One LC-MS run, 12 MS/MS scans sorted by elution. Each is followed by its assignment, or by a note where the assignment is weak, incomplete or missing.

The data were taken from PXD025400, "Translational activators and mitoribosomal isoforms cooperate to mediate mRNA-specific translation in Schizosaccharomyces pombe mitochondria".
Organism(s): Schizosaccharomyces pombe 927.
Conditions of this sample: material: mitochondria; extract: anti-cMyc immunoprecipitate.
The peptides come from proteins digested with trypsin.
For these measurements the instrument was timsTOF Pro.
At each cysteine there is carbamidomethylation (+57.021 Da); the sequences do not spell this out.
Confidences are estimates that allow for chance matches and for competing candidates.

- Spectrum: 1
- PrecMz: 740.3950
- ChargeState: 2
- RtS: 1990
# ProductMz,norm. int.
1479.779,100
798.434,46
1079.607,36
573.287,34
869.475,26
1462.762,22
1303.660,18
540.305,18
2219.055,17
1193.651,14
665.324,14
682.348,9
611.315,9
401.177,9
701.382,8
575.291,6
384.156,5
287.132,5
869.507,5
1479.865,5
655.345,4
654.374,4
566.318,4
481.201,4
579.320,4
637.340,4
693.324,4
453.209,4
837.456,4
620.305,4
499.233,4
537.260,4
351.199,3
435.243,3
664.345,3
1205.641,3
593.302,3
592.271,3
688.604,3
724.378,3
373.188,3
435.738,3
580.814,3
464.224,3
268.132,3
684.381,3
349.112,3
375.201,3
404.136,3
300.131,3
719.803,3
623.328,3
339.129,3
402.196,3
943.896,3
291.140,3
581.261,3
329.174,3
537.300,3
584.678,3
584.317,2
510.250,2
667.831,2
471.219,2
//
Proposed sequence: TGQNPLAPKPEEAK - highly likely, 90%
Mods: none
Calculated mass: 1478.7729 Da
Bond coverage: 6 of 13
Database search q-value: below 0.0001
Order not shown by the fragments: T1-Q3, P5-L6, P10-K14
Fragment matches:
* 287.132 = b3
* 300.131 = internal GQN
* 401.177 = b4
* 435.243 = y8++
* 481.201 = b5-NH3
* 540.305 = y10++
* 573.287 = y5
* 593.302 = b6-H2O
* 611.315 = b6
* 664.345 = b7-H2O
* 665.324 = b7-NH3
* 682.348 = b7
* 701.382 = y6
* 798.434 = y7
* 869.475 = y8
* 1079.607 = y10
* 1193.651 = y11
* 1479.779 = parent

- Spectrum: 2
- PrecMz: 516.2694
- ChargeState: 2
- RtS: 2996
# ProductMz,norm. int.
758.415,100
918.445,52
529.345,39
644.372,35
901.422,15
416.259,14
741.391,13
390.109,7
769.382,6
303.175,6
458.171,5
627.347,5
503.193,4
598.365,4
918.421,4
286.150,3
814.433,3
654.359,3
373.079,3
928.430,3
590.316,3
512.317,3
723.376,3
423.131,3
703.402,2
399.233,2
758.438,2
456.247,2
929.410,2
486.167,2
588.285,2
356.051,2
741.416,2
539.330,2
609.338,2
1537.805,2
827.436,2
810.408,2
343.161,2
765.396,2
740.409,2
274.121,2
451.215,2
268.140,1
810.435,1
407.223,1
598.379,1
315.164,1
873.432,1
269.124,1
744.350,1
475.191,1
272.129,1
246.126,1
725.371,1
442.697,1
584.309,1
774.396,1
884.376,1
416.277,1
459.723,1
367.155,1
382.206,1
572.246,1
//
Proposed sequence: LCNDLLQR - almost certain, 99%
Mods: only the fixed ones
Calculated mass: 1030.5230 Da
Bond coverage: 6 of 7
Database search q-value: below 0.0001
Order not shown by the fragments: Q7-R8
Fragment matches:
* 246.126 = a2
* 274.121 = b2
* 286.150 = y2-NH3
* 303.175 = y2
* 343.161 = internal NDL
* 390.109 = internal CND
* 399.233 = y3-NH3
* 416.259 = y3
* 451.215 = y7-NH3++
* 456.247 = internal NDLL
* 459.723 = y7++
* 486.167 = b4-NH3
* 503.193 = b4
* 512.317 = y4-NH3
* 529.345 = y4
* 627.347 = y5-NH3
* 644.372 = y5
* 740.409 = y6-H2O
* 741.391 = y6-NH3
* 758.415 = y6
* 901.422 = y7-NH3
* 918.445 = y7

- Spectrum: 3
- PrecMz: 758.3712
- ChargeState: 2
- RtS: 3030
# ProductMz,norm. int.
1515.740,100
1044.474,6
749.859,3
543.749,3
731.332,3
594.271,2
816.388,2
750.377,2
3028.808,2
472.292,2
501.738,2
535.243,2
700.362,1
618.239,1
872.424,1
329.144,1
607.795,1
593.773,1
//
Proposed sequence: LSLRDDDNDSIPR - about even, 60%
Fragment matches:
* 472.292 = y4
* 700.362 = b6
* 749.859 = parent-NH3++
* 816.388 = y7
* 1044.474 = b9
* 1515.740 = parent

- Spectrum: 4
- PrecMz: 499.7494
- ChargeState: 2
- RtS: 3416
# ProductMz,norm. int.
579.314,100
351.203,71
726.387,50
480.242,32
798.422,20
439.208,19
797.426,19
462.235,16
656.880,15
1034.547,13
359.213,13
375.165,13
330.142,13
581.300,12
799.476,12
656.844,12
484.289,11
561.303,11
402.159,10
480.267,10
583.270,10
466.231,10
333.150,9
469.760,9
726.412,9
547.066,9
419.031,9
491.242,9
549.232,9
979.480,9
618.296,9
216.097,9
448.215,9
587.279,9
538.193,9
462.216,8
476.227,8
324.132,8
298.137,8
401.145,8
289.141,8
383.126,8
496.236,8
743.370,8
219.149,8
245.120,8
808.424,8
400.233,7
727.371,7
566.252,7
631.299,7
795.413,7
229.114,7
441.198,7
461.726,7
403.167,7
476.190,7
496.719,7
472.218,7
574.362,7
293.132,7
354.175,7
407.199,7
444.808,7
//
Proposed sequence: SNAFVEFGK - almost certain, 99%
Mods: none
Calculated mass: 997.4869 Da
Bond coverage: 5 of 8
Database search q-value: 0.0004
Order not shown by the fragments: S1-N2, F7-K9
Fragment matches:
* 245.120 = a3
* 351.203 = y3
* 403.167 = b4-NH3
* 462.235 = y4-H2O
* 480.242 = y4
* 491.242 = parent-NH3++
* 561.303 = y5-H2O
* 579.314 = y5
* 726.387 = y6
* 797.426 = y7

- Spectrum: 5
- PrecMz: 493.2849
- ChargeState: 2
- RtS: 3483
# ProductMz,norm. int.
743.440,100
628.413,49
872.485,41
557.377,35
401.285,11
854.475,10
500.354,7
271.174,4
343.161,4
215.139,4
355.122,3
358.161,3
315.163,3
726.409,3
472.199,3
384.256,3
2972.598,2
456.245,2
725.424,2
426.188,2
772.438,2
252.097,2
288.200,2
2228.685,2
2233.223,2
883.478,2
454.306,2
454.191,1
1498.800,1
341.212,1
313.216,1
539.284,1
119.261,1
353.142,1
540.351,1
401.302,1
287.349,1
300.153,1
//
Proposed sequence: LEDAGVILR - almost certain, 99%
Mods: none
Calculated mass: 984.5604 Da
Bond coverage: 7 of 8
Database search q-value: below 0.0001
Order not shown by the fragments: L8-R9
Fragment matches:
* 215.139 = a2
* 271.174 = y2-NH3
* 288.200 = y2
* 343.161 = internal DAGV
* 358.161 = b3
* 384.256 = y3-NH3
* 401.285 = y3
* 500.354 = y4
* 540.351 = y5-NH3
* 557.377 = y5
* 628.413 = y6
* 725.424 = y7-H2O
* 726.409 = y7-NH3
* 743.440 = y7
* 854.475 = y8-H2O
* 872.485 = y8

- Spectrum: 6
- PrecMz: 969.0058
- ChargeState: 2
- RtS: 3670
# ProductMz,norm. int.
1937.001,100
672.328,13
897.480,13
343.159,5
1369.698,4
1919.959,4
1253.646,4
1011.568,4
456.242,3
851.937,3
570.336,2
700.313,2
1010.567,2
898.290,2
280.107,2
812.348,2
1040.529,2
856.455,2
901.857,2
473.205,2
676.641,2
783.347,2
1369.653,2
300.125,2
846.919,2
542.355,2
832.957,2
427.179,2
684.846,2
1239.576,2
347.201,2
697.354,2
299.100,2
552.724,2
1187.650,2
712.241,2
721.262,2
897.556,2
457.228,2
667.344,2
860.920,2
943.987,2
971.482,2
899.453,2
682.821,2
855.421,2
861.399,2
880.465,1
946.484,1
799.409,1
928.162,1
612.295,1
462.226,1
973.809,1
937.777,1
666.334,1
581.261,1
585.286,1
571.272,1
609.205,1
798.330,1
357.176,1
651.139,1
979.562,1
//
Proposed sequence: VQDIIDNEIPKPSESPR - highly likely, 90%
Mods: none
Calculated mass: 1935.9902 Da
Bond coverage: 7 of 16
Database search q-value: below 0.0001
Order not shown by the fragments: V1-D3, N7-E8, P10-K11, P12-R17
Fragment matches:
* 343.159 = b3
* 456.242 = b4
* 666.334 = b6-H2O
* 672.328 = y6
* 684.846 = y12++
* 846.919 = y15-NH3++
* 880.465 = y8-NH3
* 897.480 = y8
* 1010.567 = y9
* 1040.529 = b9
* 1253.646 = y11
* 1937.001 = parent

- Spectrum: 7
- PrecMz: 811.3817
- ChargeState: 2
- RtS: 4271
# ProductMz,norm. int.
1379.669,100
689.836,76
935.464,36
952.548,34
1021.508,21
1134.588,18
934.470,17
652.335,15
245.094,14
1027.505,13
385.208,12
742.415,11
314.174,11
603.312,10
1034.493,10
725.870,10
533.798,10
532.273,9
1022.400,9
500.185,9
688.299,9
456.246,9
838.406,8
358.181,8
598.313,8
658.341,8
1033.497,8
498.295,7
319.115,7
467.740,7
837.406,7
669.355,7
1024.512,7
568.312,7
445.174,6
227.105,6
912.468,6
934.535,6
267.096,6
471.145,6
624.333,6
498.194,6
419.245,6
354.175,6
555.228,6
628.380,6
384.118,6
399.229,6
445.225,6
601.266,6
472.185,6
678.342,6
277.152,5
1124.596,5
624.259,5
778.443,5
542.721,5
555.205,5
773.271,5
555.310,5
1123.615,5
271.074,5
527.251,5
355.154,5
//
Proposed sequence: NEPM(+15.99)ISPFSADLER - almost certain, 99%
Mods: oxidation on M4
Calculated mass: 1620.7454 Da
Bond coverage: 7 of 13
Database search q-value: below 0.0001
Order not shown by the fragments: N1-E2, P3-M4, F8-S9, D11-R14
Fragment matches:
* 358.181 = internal PM(+15.99)I
* 399.229 = y3-H2O
* 467.740 = y8++
* 532.273 = y4
* 601.266 = b5
* 603.312 = y5
* 688.299 = b6
* 689.836 = y12++
* 837.406 = y7
* 934.470 = y8
* 1021.508 = y9
* 1134.588 = y10

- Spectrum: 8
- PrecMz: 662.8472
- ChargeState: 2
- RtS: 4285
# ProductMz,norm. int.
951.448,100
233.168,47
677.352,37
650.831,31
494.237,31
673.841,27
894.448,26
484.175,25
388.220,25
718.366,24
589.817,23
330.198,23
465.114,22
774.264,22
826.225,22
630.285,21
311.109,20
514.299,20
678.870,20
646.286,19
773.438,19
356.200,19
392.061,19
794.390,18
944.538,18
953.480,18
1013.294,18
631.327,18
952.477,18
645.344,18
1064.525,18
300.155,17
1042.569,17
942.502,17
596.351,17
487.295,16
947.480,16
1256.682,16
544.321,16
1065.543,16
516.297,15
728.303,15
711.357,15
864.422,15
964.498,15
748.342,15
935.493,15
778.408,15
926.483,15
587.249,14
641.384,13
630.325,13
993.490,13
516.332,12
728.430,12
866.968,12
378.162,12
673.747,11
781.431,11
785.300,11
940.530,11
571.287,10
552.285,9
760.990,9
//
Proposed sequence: FLLSFSNQSGPK - highly likely, 90%
Mods: none
Calculated mass: 1323.6823 Da
Bond coverage: 5 of 11
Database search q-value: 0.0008
Order not shown by the fragments: F1-L2, F5-S6, N7-Q8, S9-K12
Fragment matches:
* 233.168 = a2
* 388.220 = y4
* 630.325 = y6
* 864.422 = y8
* 951.448 = y9
* 1064.525 = y10

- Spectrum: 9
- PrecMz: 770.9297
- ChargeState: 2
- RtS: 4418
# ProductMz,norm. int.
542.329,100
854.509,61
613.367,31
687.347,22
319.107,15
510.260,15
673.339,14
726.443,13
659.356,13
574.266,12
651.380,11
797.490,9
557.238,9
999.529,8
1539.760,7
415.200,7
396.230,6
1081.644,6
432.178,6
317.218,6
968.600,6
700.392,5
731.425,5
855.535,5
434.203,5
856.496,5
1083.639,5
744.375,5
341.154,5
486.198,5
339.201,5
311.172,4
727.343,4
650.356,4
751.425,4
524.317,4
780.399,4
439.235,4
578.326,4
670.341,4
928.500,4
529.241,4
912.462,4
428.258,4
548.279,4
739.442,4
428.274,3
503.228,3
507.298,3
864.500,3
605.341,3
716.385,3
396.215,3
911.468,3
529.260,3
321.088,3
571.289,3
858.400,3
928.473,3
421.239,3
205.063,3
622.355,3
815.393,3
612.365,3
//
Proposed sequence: AALGM(+15.99)NIGALAPQLGK - almost certain, 99%
Mods: oxidation on M5
Calculated mass: 1539.8443 Da
Bond coverage: 8 of 15
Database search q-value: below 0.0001
Order not shown by the fragments: A1-M5, P12-Q13, L14-K16
Fragment matches:
* 205.063 = internal GM(+15.99)
* 317.218 = y3
* 319.107 = internal GM(+15.99)N
* 339.201 = internal PQL
* 542.329 = y5
* 557.238 = b6-NH3
* 574.266 = b6
* 613.367 = y6
* 659.356 = a7
* 687.347 = b7
* 726.443 = y7
* 727.343 = b8-NH3
* 744.375 = b8
* 797.490 = y8
* 854.509 = y9
* 911.468 = b10-NH3
* 928.500 = b10
* 999.529 = b11
* 1081.644 = y11

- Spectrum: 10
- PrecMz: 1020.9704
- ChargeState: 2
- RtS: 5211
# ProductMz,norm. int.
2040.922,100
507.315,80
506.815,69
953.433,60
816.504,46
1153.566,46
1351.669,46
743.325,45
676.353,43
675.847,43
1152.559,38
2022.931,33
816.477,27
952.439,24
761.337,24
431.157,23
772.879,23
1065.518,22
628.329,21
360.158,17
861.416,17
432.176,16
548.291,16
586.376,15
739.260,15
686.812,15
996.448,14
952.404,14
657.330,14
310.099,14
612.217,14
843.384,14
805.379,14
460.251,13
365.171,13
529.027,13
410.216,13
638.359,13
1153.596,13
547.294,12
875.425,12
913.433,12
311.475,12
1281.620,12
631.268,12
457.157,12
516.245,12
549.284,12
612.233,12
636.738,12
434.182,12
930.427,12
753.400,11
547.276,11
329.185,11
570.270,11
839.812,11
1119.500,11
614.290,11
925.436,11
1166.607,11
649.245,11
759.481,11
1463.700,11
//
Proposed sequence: ESSQESLQSIFEESGLDR - highly likely, 90%
Mods: none
Calculated mass: 2039.9284 Da
Bond coverage: 8 of 17
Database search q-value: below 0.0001
Order not shown by the fragments: E1-Q4, E5-L7, G15-R18
Fragment matches:
* 432.176 = b4
* 460.251 = y4
* 547.276 = y5
* 743.325 = b7-H2O
* 761.337 = b7
* 805.379 = y7
* 952.439 = y8
* 1065.518 = y9
* 1152.559 = y10
* 1153.566 = y10 isotope
* 1463.700 = y13-NH3

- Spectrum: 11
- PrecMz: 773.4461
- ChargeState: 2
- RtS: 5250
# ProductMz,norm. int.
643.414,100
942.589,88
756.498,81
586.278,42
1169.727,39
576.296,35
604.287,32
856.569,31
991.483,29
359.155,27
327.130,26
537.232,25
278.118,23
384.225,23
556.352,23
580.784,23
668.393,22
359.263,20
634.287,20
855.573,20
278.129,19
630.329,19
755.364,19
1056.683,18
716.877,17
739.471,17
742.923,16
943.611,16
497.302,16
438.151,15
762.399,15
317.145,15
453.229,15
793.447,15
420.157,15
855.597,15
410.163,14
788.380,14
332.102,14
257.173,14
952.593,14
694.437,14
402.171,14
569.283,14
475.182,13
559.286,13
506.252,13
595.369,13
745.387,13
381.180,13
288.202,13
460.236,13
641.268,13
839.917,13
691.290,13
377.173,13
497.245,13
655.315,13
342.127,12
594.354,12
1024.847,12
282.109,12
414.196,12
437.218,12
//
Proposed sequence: SSTTNLSVLGNLVLK - highly likely, 90%
Mods: none
Calculated mass: 1544.8774 Da
Bond coverage: 6 of 14
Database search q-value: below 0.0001
Order not shown by the fragments: S1-T4, N5-L6, G10-L12, V13-K15
Fragment matches:
* 317.145 = internal TTN
* 359.155 = b4-H2O
* 359.263 = y3
* 377.173 = b4
* 384.225 = internal VLGN
* 576.296 = a6
* 586.278 = b6-H2O
* 604.287 = b6
* 643.414 = y6
* 739.471 = y7-NH3
* 756.498 = y7
* 855.573 = y8
* 942.589 = y9
* 1169.727 = y11

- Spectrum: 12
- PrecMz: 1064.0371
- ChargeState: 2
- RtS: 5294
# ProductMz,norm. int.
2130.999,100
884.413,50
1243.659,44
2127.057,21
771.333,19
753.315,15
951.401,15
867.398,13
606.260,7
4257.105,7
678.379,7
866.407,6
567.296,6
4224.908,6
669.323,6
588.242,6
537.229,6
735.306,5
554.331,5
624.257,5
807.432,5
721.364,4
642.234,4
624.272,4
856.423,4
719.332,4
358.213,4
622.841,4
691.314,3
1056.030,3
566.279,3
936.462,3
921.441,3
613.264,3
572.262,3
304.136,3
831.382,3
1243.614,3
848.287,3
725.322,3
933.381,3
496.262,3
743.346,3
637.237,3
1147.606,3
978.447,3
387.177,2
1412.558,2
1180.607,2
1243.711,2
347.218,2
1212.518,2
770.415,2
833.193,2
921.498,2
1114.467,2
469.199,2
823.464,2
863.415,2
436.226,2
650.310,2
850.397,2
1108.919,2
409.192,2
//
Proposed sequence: YASSQSFIPPLEEPSFTVK - highly likely, 90%
Mods: none
Calculated mass: 2126.0572 Da
Bond coverage: 7 of 18
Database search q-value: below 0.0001
Order not shown by the fragments: Y1-Q5, P9-L11, P14-K19
Fragment matches:
* 358.213 = internal FIP
* 537.229 = b5
* 566.279 = internal PPLEE
* 606.260 = b6-H2O
* 624.257 = b6
* 678.379 = y6
* 753.315 = b7-H2O
* 771.333 = b7
* 807.432 = y7
* 856.423 = a8
* 866.407 = b8-H2O
* 867.398 = b8-NH3
* 884.413 = b8
* 936.462 = y8
* 1243.659 = y11
* 2127.057 = parent